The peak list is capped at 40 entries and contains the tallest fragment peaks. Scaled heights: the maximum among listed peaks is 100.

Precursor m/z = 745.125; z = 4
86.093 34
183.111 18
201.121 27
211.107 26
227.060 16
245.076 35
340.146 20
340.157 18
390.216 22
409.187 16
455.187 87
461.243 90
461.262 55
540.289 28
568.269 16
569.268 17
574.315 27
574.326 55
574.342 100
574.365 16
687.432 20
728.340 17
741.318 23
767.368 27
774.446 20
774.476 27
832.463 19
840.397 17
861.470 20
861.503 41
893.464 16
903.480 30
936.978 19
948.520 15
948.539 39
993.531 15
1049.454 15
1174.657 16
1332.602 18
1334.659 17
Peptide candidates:
1. [-17.0265]-QVEDLQATFSSIHSFQDLSSSILAQSR, probable, 90%
Chemical formula: C129H201N35O46
Bonds covered: 10 of 26
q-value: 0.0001
Source protein: Perilipin-3 (PLIN3, O60664)
Residues: 365-391
Observed mass: 2976.471 Da
Peak assignments:
86.093 34 ?
183.111 18 a2
201.121 27 ?
211.107 26 b2
227.060 16 ?
245.076 35 ?
340.146 20 b3
340.157 18 ?
390.216 22 y3
409.187 16 ?
455.187 87 ?
461.243 90 y4
461.262 55 ?
540.289 28 ?
568.269 16 b5
569.268 17 ?
574.315 27 ?
574.326 55 y5
574.342 100 ?
574.365 16 ?
687.432 20 ?
728.340 17 ?
741.318 23 ?
767.368 27 b7
774.446 20 y7
774.476 27 ?
832.463 19 ?
840.397 17 ?
861.470 20 y8
861.503 41 ?
893.464 16 ?
903.480 30 ?
936.978 19 ?
948.520 15 y9
948.539 39 ?
993.531 15 ?
1049.454 15 ?
1174.657 16 ?
1332.602 18 ?
1334.659 17 ?

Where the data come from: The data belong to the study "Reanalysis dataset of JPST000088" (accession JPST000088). Species sampled: Homo sapiens. The sample was digested using trypsin. Source instrument: TripleTOF 5600.